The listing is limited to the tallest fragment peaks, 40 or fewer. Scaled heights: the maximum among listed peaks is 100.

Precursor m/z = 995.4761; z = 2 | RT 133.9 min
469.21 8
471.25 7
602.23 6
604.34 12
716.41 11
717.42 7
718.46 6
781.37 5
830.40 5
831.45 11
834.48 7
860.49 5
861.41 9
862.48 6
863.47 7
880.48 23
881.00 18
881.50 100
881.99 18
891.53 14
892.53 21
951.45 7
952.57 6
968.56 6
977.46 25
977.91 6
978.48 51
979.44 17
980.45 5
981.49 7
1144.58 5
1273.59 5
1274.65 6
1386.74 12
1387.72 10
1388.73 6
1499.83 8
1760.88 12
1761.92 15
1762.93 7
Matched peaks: 604.34 is y5, 717.42 is y6, 834.48 is b5, 981.49 is b6, 1144.58 is b7, 1273.59 is b8, 1386.74 is b9, 1499.83 is b10, 1760.88 is b12, 1387.72 is b9 13C, 1761.92 is b12 13C
Candidate peptides:
1) (itraq8)-DQQSAFYEILNM(ox)PN | 90%
Elemental formula: C80[13C]7H132N21[15N]O29S
Monoisotopic mass: 1988.9456 Da
Precursor mass error: -4.0 ppm
Share of listed intensity explained: 19%
Cleavages seen: 7 of 13
Source protein: Immunoglobulin G-binding protein A (spa, P38507)
Location: 103-116
Measured neutral mass: 1988.938 Da
Termini: one end was not made by the enzyme
Order taken from the database: D1-A5, N11-M12, P13-N14

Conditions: Sample source (organism): Mus musculus. The study asks which proteins bind neuronal PI3K in response to astrocyte-secreted signals. Recorded for this sample: strain: Ht22; material: cells; extract: PI3K p85 immunoprecipitate; mixed channels: astrocyte conditioned media x3, cell-free media x3, blocking-peptide negative control. The proteins were cleaved with trypsin. Mass spectrometer Orbitrap Fusion, fragmentation CID. Fragments were measured at unit resolution, so match them within 0.5 m/z.